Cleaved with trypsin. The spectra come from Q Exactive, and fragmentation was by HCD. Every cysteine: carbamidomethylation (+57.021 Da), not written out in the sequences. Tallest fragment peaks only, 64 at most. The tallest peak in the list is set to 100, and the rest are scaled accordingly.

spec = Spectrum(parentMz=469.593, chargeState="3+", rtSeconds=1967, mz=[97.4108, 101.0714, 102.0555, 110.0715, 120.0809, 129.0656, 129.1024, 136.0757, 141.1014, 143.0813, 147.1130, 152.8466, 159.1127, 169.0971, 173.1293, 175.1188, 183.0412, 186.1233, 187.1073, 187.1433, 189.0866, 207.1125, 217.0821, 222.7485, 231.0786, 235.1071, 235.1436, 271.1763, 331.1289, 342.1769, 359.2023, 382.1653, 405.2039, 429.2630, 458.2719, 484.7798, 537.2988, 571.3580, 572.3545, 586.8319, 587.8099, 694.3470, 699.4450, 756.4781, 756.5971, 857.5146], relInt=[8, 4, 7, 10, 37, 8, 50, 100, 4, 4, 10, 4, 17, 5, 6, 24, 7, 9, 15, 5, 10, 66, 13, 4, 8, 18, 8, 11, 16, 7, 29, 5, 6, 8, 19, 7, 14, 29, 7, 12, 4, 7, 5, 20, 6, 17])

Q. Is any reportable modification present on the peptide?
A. No reportable modification.

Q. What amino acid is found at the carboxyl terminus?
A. Arginine [R].

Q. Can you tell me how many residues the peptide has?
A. Residue count: 13.

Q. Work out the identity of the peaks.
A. [(175.1188, "y1+"), (359.2023, "y3+"), (458.2719, "y4+"), (571.3580, "y5+"), (699.4450, "y6+"), (756.4781, "y7+"), (857.5146, "y8+"), (429.2630, "y8++"), (537.2988, "y10++"), (586.8319, "y11++"), (235.1071, "b2+"), (342.1769, "y3-NH3+"), (484.7798, "y9-H2O++"), (207.1125, "a2+"), (159.1127, "internal VS-CO"), (169.0971, "internal VS-H2O"), (186.1233, "internal GK"), (187.1073, "internal VS"), (189.0866, "internal SE-CO"), (217.0821, "internal SE"), (102.0555, "Imm-E"), (136.0757, "Imm-Y")]

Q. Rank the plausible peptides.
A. AYVSETGKIVPSR
Posterior probability: 0.99

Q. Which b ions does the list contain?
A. b2.

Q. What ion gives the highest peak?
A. That peak, m/z 136.0757, is Imm-Y: the immonium ion of tyrosine.

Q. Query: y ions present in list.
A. y1, y3, y4, y5, y6, y7, y8, y10 and y11.